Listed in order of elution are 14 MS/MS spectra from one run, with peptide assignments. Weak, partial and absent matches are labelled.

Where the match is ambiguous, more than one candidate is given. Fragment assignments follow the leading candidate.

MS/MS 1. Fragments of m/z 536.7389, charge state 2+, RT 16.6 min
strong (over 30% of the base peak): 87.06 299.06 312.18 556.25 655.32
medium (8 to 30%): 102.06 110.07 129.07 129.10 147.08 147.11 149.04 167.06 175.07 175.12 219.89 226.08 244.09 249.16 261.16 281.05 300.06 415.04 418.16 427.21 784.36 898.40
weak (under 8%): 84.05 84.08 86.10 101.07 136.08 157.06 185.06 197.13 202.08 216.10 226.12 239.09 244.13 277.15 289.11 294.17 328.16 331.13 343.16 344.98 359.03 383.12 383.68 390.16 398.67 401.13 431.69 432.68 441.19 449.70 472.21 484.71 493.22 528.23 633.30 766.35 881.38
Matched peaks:
y1 +R 175.12
y2 +H 312.18
y3 +D 427.21
y4 +E 556.25
y5 +V 655.32
y5++ 328.16
y6 +E 784.36
y7 +N 898.40
y7++ 449.70
y8++ +S 493.22
b2 +SS 175.07
b3 +N 289.11
b4 +E 418.16
y2-H2O 294.17
y6-H2O 766.35
y6-H2O++ 383.68
y7-NH3 881.38
y7-NH3++ 441.19
y8-NH3++ 484.71
b2-H2O 157.06
b4-NH3 401.13
a2 147.08
a4 390.16
prec-NH3++ 528.23
internal SN 202.08
internal NE-CO 216.10
internal NE-H2O 226.08
internal NE 244.09
internal SNE 331.13
internal NEV 343.16
internal NEVE 472.21
imm E-H2O 84.05
imm N 87.06
imm E 102.06
imm H 110.07
Plausible peptides:
* SSNEVEDHR, 99%
Modifications: none | Calculated monoisotopic mass: 1071.4581 Da | Explained intensity: 67% | Neutral mass: 1071.463 Da | Order not shown by the fragments: none

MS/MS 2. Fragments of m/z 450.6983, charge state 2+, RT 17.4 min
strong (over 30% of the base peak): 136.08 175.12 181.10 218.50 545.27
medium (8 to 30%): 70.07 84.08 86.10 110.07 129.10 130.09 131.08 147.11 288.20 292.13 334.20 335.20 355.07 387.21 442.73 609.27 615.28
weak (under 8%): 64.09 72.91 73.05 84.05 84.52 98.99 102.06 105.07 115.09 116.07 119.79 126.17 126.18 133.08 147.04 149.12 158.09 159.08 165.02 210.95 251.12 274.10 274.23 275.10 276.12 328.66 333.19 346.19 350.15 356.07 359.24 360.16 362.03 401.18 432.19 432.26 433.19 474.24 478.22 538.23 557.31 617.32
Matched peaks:
y1 +R 175.12
y4 +SM[Oxidation]E 538.23
y5 +A 609.27
b2 +YQ 292.13
y1-NH3 158.09
y3-H2O 433.19
y5-CH4SO 545.27
y6-H2O++ 360.16
b2-NH3 275.10
b4-H2O 432.19
imm E-H2O 84.05
imm E 102.06
imm Y 136.08
Plausible peptides:
* YQASM[Oxidation]ER, 90%
Modifications: oxidation on M5 | Calculated monoisotopic mass: 899.3807 Da | Explained intensity: 33% | Neutral mass: 899.382 Da | Order not shown by the fragments: Y1-Q2, S4-E6

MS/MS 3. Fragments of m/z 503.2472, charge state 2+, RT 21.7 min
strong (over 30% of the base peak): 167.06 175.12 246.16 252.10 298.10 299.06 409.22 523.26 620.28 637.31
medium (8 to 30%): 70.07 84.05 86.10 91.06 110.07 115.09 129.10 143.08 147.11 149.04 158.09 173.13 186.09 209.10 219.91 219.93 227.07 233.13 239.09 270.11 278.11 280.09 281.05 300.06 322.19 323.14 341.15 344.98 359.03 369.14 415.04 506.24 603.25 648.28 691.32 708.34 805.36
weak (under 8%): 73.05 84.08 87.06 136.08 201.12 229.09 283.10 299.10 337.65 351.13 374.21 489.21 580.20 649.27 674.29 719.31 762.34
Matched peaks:
y1 +R 175.12
y2 +A 246.16
y7 805.36
b2 +TV 201.12
y1-NH3 158.09
a2 173.13
imm E-H2O 84.05
Plausible peptides:
* TVEEAETAR, 90%
Modifications: none | Calculated monoisotopic mass: 1004.4775 Da | Explained intensity: 14% | Neutral mass: 1004.480 Da | Order not shown by the fragments: T1-V2, E3-T7

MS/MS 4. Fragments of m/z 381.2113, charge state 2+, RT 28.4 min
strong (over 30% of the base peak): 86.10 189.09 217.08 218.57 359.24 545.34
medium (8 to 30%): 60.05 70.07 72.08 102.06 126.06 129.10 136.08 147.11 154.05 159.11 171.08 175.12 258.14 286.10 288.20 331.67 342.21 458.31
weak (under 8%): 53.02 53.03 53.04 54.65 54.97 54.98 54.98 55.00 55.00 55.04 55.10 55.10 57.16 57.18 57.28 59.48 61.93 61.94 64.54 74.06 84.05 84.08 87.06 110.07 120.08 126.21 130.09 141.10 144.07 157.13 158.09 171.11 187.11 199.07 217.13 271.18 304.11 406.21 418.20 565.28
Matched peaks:
y1 +R 175.12
y2 +I 288.20
y3 +A 359.24
y4 +V 458.31
y5 +S 545.34
b2 +SE 217.08
b3 +S 304.11
y1-NH3 158.09
y2-NH3 271.18
y3-NH3 342.21
b2-H2O 199.07
b3-H2O 286.10
a1 60.05
a2 189.09
internal SV-CO 159.11
internal VA 171.11
internal SV 187.11
internal SVA 258.14
imm V 72.08
imm E-H2O 84.05
imm L/I 86.10
imm E 102.06
Plausible peptides:
* SESVAIR, 99%
Modifications: none | Calculated monoisotopic mass: 760.4079 Da | Explained intensity: 60% | Neutral mass: 760.408 Da | Order not shown by the fragments: S1-E2

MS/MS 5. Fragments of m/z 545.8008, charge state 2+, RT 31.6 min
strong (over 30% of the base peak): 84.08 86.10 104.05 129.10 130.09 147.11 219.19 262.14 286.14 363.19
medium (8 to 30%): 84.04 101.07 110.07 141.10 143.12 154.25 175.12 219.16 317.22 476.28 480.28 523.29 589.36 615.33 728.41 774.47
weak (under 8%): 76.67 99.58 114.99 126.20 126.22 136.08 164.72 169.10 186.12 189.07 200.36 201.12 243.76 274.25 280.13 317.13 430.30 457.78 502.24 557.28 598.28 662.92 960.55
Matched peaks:
y1 +R 175.12
y4 +IST 476.28
y5 +L 589.36
b4 502.24
b5 +L 615.33
b6 +I 728.41
imm E-H2O 84.04
imm L/I 86.10
Plausible peptides:
* C[Carbamidomethyl]LEVLISTR, 50%
Neutral mass: 1089.587 Da

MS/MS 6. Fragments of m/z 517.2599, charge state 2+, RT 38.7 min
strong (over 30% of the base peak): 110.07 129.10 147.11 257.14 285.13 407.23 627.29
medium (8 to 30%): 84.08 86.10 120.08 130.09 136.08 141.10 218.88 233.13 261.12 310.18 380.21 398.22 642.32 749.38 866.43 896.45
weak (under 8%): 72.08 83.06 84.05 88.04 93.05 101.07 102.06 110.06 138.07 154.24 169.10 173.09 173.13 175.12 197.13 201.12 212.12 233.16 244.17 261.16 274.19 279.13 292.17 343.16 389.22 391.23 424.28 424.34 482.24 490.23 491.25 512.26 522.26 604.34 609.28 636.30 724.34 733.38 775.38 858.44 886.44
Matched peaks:
y1 +K 147.11
y2 +Y 310.18
y3 +P 407.23
y4 +D 522.26
y5 +N 636.30
y6 +I 749.38
y7 +F 896.45
b2 +HF 285.13
b3 +I 398.22
b4 +N 512.26
b5 +D 627.29
b6 +P 724.34
y1-H2O 129.10
y1-NH3 130.09
y2-H2O 292.17
y3-H2O 389.22
b3-H2O 380.21
b5-H2O 609.28
a2 257.14
internal PY-CO 233.13
internal FI-CO 233.16
internal PY 261.12
internal FI 261.16
internal IND 343.16
internal FIND 490.23
imm K-NH3 84.08
imm L/I 86.10
imm D 88.04
imm H 110.07
imm F 120.08
imm Y 136.08
Plausible peptides:
* HFINDPYK, 90%
* FHNLM[Oxidation]VEK, 5%
The evidence is split between these peptides.
Modifications: none | Calculated monoisotopic mass: 1032.5029 Da | Explained intensity: 81% | Neutral mass: 1032.505 Da | Order not shown by the fragments: none

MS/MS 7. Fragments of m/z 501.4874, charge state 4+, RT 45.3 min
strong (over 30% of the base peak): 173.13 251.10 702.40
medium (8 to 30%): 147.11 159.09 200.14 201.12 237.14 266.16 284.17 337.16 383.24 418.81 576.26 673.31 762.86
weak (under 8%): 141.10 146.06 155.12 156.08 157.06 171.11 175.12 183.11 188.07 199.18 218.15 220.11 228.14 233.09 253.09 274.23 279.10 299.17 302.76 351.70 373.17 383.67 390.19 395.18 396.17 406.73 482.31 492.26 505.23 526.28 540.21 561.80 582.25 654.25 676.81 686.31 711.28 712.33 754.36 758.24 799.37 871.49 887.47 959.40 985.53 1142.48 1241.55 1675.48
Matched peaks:
y1 +K 147.11
y2 +H 284.17
y3 +V 383.24
y4 +V 482.31
y8 871.49
y9 +N 985.53
y10++ +H 561.80
y12++ +DD 676.81
y13++ +A 712.33
y14++ +T 762.86
b2 +TV 201.12
y2-H2O 266.16
y14-NH3++ 754.36
b2-H2O 183.11
a2 173.13
Plausible peptides:
* TVDYTADDHNGFNAVVHK, 99%
Modifications: none | Calculated monoisotopic mass: 2001.9181 Da | Explained intensity: 38% | Neutral mass: 2001.920 Da | Order not shown by the fragments: T1-V2, D3-Y4, G11-A14

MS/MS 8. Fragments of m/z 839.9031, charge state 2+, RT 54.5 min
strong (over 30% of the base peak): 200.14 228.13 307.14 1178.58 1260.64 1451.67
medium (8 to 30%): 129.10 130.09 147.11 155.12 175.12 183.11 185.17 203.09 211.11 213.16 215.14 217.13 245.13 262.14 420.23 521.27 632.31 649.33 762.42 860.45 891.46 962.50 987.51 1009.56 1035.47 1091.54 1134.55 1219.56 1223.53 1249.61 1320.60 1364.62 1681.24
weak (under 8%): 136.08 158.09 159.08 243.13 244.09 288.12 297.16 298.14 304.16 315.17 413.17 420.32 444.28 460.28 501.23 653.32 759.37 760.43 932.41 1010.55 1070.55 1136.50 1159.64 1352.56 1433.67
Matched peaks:
y1 +K 147.11
y2 +C[Carbamidomethyl] 307.14
y3 +I 420.23
y4 +T 521.27
y5 +Q 649.33
y6 +L 762.42
y7 +E 891.46
y8 +A 962.50
y9 +E 1091.54
y10 +S 1178.58
y11 +A 1249.61
y12 +D 1364.62
y13 +S 1451.67
b2 +NL 228.13
b3 +S 315.17
b5 +DA 501.23
y1-H2O 129.10
y1-NH3 130.09
y5-NH3 632.31
y13-H2O 1433.67
b2-NH3 211.11
b3-H2O 297.16
b3-NH3 298.14
b4-NH3 413.17
a2 200.14
internal AS 159.08
internal TI 215.14
internal EL 243.13
internal ASE 288.12
Plausible peptides:
* NLSDASEAELQTIC[Carbamidomethyl]K, 99%
Modifications: carbamidomethylation on C14 | Calculated monoisotopic mass: 1677.7880 Da | Explained intensity: 59% | Neutral mass: 1677.792 Da | Order not shown by the fragments: N1-L2

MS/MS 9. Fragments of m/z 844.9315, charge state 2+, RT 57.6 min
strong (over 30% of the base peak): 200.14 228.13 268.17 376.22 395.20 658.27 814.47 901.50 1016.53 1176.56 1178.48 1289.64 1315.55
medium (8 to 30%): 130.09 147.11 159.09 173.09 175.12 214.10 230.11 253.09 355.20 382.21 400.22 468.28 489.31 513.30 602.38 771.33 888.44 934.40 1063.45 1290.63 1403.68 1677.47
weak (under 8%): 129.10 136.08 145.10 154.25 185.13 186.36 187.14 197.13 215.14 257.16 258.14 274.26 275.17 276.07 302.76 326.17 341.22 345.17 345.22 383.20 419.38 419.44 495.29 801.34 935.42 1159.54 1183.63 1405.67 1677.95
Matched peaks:
y1 +K 147.11
y2 +Q 275.17
y3 +T 376.22
y4 +I 489.31
y5 +L 602.38
y7 +PD 814.47
y8 +S 901.50
y9 +D 1016.53
y10 +C[Carbamidomethyl] 1176.56
y11 +L 1289.64
y12 +N 1403.68
b2 +AT 173.09
b4 +IN 400.22
b5 +L 513.30
y1-H2O 129.10
y1-NH3 130.09
y2-H2O 257.16
y2-NH3 258.14
y10-NH3 1159.54
b3-H2O 268.17
b4-H2O 382.21
b4-NH3 383.20
b5-H2O 495.29
b7-NH3 771.33
a2 145.10
internal TI-CO 187.14
internal TI-H2O 197.13
internal IN-CO 200.14
internal TI 215.14
internal IN 228.13
internal TQ 230.11
internal C[Carbamidomethyl]D 276.07
internal PDL 326.17
internal INL 341.22
Plausible peptides:
* ATINLC[Carbamidomethyl]DSPDLITQK, 99%
Modifications: carbamidomethylation on C6 | Calculated monoisotopic mass: 1687.8451 Da | Explained intensity: 64% | Neutral mass: 1687.848 Da | Order not shown by the fragments: A1-T2, P9-D10

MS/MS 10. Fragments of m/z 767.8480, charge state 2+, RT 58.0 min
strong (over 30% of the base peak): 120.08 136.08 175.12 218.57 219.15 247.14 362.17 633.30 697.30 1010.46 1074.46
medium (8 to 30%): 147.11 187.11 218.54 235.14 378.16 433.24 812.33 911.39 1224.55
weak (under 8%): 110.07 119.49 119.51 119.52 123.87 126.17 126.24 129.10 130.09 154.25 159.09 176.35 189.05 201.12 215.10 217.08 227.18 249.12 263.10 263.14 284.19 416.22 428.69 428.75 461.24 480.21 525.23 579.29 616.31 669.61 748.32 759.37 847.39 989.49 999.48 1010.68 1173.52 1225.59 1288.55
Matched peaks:
y1 +R 175.12
y5 697.30
y6 +D 812.33
y7 +V 911.39
y8 +Y 1074.46
y9 +V 1173.52
y10 +D 1288.55
b2 +VF 247.14
b3 +D 362.17
b4 +V 461.24
y5-CH4SO 633.30
y6-CH4SO 748.32
y7-CH4SO 847.39
y8-CH4SO 1010.46
y10-CH4SO 1224.55
a2 219.15
a4 433.24
internal DV-CO 187.11
internal DV 215.10
internal VY-CO 235.14
internal FD 263.10
internal VY 263.14
internal FDVY 525.23
imm F 120.08
imm Y 136.08
Plausible peptides:
* VFDVYVDPM[Oxidation]YDR, 99%
Modifications: oxidation on M9 | Calculated monoisotopic mass: 1533.6810 Da | Explained intensity: 74% | Neutral mass: 1533.681 Da | Order not shown by the fragments: V1-F2, P8-D11

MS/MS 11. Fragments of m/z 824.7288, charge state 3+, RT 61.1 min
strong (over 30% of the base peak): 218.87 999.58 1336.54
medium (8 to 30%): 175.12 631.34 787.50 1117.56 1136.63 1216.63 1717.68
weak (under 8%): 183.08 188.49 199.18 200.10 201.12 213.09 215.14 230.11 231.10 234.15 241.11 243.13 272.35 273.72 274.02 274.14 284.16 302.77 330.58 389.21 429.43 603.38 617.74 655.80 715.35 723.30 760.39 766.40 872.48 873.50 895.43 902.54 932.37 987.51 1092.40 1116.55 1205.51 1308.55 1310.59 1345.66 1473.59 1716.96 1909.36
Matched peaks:
y1 +R 175.12
y5 603.38
y7 +AL 787.50
y8 +D 902.54
y9 +P 999.58
y10 +H 1136.63
b7 932.37
b8 +C[Carbamidomethyl] 1092.40
b9 +I 1205.51
b10 +M 1336.54
b11 +H 1473.59
a10 1308.55
Plausible peptides:
* IRC[Carbamidomethyl]EEEDC[Carbamidomethyl]IMHPDALTILTR, 90%
Modifications: carbamidomethylation on C3 and carbamidomethylation on C8 | Calculated monoisotopic mass: 2471.1607 Da | Explained intensity: 38% | Neutral mass: 2471.165 Da | Order not shown by the fragments: I1-D7, A14-L15, T16-T19

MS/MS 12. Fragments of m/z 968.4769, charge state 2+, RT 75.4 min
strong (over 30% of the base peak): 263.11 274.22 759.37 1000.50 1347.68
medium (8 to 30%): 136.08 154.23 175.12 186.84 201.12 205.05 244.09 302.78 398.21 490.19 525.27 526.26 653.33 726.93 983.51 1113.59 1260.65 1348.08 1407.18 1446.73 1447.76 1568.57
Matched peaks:
y1 +R 175.12
y8 1000.50
y9 +L 1113.59
y10 +F 1260.65
y11 +S 1347.68
y12 +V 1446.73
b3 +AGD 244.09
b5 +VM[Oxidation] 490.19
b6-CH4SO 525.27
Plausible peptides:
* AGDVM[Oxidation]VSFLPLAHMFER, 90%
Modifications: oxidation on M5 | Calculated monoisotopic mass: 1934.9383 Da | Explained intensity: 49% | Neutral mass: 1934.939 Da | Order not shown by the fragments: A1-D3, V4-M5, P10-E16

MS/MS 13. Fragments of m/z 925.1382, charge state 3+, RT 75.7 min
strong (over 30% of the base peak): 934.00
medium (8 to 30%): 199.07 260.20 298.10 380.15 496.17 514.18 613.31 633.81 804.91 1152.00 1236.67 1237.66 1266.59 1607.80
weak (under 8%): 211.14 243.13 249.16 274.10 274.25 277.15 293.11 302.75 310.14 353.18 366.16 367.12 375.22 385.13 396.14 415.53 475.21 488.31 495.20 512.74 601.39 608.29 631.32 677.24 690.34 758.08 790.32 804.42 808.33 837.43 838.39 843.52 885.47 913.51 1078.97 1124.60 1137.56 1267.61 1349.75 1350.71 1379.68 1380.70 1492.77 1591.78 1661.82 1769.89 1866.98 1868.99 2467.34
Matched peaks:
y2 +IK 260.20
y3 +D 375.22
y4 +L 488.31
y5 +L 601.39
y7 +IE 843.52
y10 +TYE 1236.67
y11 +L 1349.75
y15++ 885.47
y16 +P 1866.98
y16++ 934.00
b7 808.33
b3-H2O 298.10
b4-H2O 385.13
b5-H2O 514.18
b6-H2O 677.24
b7-H2O 790.32
internal EI 243.13
internal YL-CO 249.16
internal GES 274.10
internal YL 277.15
internal EY 293.11
internal PPD 310.14
internal SEY 380.15
internal PPDAHL 631.32
y10 13C 1237.66
Plausible peptides:
* EGESEYLVPPDAHLTYEIELLDIK, 90%
Modifications: none | Calculated monoisotopic mass: 2772.3746 Da | Explained intensity: 53% | Neutral mass: 2772.393 Da | Order not shown by the fragments: E1-L7, P10-H13, T15-E17, I18-E19, I23-K24

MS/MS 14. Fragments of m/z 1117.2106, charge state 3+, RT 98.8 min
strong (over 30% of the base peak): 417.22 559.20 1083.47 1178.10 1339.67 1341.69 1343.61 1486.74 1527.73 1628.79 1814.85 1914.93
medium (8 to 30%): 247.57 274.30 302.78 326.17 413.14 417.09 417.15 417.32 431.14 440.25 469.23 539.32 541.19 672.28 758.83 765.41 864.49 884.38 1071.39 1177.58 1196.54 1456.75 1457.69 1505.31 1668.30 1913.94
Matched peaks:
y3 +YMR 469.23
y6 +HYD 884.38
y8 +AQ 1083.47
y9 +L 1196.54
y10 +F 1343.61
y12 +AL 1527.73
y13 +T 1628.79
y14 +W 1814.85
y15 +V 1913.94
y23++ 1339.67
b4 431.14
b6 +AG 559.20
b7 +I 672.28
b4-H2O 413.14
b6-H2O 541.19
internal PVE 326.17
internal PASAL 440.25
internal PASALV 539.32
Plausible peptides:
* EDADAGIPVEPASALVWTALFLAQHYDYMR, 90%
Modifications: none | Calculated monoisotopic mass: 3348.6125 Da | Explained intensity: 56% | Neutral mass: 3348.610 Da | Order not shown by the fragments: E1-D4, A5-G6, P8-L15, A19-L20, A23-Q24, H25-D27, Y28-R30

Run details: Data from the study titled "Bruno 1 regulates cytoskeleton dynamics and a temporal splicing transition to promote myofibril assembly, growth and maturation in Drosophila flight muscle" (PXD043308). Sample organism: Drosophila melanogaster. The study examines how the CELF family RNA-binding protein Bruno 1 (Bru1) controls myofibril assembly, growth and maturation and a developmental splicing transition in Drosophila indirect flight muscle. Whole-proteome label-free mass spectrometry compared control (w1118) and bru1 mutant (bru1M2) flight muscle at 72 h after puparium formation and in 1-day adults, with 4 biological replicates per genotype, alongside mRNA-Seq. Conditions of this sample: material: flight muscle. The proteins underwent trypsin digestion. The fragmentation method was HCD, and the measurements were made on Q Exactive HF.